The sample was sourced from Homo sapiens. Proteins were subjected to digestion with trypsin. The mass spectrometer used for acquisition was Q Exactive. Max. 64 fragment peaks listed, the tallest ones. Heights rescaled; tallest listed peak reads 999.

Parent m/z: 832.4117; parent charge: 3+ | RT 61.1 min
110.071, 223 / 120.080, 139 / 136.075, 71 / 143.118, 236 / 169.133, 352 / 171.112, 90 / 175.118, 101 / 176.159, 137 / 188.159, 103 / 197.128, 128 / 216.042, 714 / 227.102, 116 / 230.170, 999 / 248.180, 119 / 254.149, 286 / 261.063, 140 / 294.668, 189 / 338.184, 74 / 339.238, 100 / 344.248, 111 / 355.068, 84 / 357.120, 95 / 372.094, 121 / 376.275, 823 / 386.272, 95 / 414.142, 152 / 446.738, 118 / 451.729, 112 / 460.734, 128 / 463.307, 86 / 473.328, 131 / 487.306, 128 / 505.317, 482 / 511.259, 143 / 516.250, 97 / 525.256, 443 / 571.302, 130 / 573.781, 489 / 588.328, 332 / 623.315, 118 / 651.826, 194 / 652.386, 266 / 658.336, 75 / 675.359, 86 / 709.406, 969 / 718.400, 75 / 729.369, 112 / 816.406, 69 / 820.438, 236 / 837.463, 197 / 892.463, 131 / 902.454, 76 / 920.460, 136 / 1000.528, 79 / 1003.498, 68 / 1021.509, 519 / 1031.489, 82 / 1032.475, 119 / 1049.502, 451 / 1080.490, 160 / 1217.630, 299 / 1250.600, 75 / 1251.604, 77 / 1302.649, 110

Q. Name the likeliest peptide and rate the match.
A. [+229.1629]-RSDSASSEPVGIY[+79.9663]QGFEK[+229.1629]
P(correct): 99%

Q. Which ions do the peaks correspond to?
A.
120.080 F immonium
136.075 Y immonium
143.118 int(GI-CO)
169.133 int(PV-CO)
171.112 int(GI)
197.128 int(PV)
216.042 Y(ph) immonium
227.102 int(EP)
230.170 intact tag
254.149 int(PVG)
294.668 b(3)^2
338.184 b(4)^2
357.120 int(IY[+79.9663])
372.094 int(Y[+79.9663]Q)
376.275 y(1)
386.272 b(1)
414.142 int(GIY[+79.9663])
451.729 b(7)-H2O^2
460.734 b(7)^2
487.306 y(2)-H2O
505.317 y(2)
516.250 b(8)-H2O^2
525.256 b(8)^2
571.302 b(3)-NH3
573.781 b(9)^2
588.328 b(3)
623.315 b(10)^2
651.826 b(11)^2
652.386 y(3)
658.336 b(4)-NH3
675.359 b(4)
709.406 y(4)
729.369 b(5)-NH3
816.406 b(6)-NH3
820.438 y(5)-NH3
837.463 y(5)
892.463 a(7)
902.454 b(7)-H2O
920.460 b(7)
1021.509 a(8)
1031.489 b(8)-H2O
1032.475 b(8)-NH3
1049.502 b(8)
1080.490 y(6)
1250.600 y(8)
1251.604 y(8) 13C
1302.649 b(11)

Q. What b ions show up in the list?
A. b1, b3, b4, b7, b8, b9, b10 and b11.

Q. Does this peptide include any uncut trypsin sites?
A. Yes, 1; the enzyme did not cut after R1.